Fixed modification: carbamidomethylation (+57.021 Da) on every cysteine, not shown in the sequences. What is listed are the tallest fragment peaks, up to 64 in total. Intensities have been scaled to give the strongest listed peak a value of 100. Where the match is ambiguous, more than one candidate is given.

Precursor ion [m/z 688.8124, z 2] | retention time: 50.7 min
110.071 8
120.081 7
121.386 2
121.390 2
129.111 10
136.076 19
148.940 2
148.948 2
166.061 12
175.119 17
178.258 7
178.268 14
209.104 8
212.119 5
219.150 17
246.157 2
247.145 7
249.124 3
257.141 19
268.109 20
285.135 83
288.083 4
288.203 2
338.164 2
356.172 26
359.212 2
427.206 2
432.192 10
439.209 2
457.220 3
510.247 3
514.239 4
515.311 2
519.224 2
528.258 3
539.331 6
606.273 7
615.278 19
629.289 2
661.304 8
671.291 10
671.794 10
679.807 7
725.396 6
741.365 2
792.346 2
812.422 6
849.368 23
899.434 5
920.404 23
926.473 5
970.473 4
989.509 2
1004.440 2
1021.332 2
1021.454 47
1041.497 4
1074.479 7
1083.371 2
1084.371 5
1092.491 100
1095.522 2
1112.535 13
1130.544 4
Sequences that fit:
- FHATAGMFSHDR (confidence 0.99)
Modified residues: none; Formula: C60H85N19O17S; Explained intensity: 65%; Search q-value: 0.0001; Protein match: Probable rRNA (Guanine-N2-)-methyltransferase, small subunit protein (RHE_CH00110, Q2KE01); Residues whose order the peaks leave open: H10-D11
Marked peaks:
175.119	y1
427.206	y3
514.239	y4
661.304	y5
792.346	y6
849.368	y7
920.404	y8
1021.454	y9
1092.491	y10
615.278	y11^2
285.135	b2
356.172	b3
457.220	b4
528.258	b5
1074.479	y10-H2O
606.273	y11-H2O^2
338.164	b3-H2O
439.209	b4-H2O
510.247	b5-H2O
257.141	a2
679.807	precursor-H2O^2
209.104	internal HA
110.071	imm(H)
120.081	imm(F)

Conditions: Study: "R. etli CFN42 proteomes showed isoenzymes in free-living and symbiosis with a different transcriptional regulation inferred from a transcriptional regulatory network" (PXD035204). The sample was taken from Rhizobium etli CFN 42. The sample: strain: CFN42; material: free-living cells; setting: free-living culture; time: 6 h growth; medium: minimal medium with ammonium chloride and succinate. Cleaved with trypsin. The fragmentation method was HCD, and the measurements were made on LTQ.